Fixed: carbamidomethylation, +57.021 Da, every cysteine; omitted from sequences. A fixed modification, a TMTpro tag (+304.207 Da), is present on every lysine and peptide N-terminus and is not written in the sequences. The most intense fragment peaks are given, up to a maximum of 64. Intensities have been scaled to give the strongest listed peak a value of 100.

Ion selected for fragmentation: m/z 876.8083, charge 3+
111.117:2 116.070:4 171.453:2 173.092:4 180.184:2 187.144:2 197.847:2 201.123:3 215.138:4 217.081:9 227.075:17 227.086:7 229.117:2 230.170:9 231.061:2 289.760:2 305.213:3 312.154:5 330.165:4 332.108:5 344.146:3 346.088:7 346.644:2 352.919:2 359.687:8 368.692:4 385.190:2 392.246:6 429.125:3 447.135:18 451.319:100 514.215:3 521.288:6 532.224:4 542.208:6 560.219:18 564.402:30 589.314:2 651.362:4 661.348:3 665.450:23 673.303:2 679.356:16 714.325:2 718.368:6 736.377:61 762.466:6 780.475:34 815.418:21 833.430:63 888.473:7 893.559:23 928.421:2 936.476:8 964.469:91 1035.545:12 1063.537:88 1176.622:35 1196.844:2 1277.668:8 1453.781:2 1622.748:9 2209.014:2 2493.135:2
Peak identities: 451.32 -> y1; 564.40 -> y2; 665.45 -> y3; 780.48 -> y4; 893.56 -> y5; 392.25 -> b1; 521.29 -> b2; 679.36 -> b4; 736.38 -> b5; 833.43 -> b6; 964.47 -> b7; 1063.54 -> b8; 1176.62 -> b9; 1277.67 -> b10; 1622.75 -> b13; 762.47 -> y4-H2O; 661.35 -> b4-H2O; 718.37 -> b5-H2O; 815.42 -> b6-H2O; 651.36 -> a4; 936.48 -> a7; 1035.55 -> a8; 187.14 -> int. LT-CO; 201.12 -> int. DI-CO; 215.14 -> int. LT; 217.08 -> int. TD; 229.12 -> int. DI; 231.06 -> int. DD; 312.15 -> int. LTD-H2O; 330.17 -> int. LTD; 332.11 -> int. TDD; 344.15 -> int. DDI; 346.09 -> int. DDD; 385.19 -> int. GPMV; 447.14 -> int. TDDD; 305.21 -> whole tag
Possible sequences:
1) SEGTGPMVLTDDDILDTIK (prob. 90%)
Mass error: +6.5 ppm
Bond coverage: 15 of 18
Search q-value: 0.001

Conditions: Cleaved with trypsin. Instrument: Orbitrap Exploris 480. These are deconvoluted peaks, so an ion of higher charge, the precursor included, can appear at its 1+ m/z.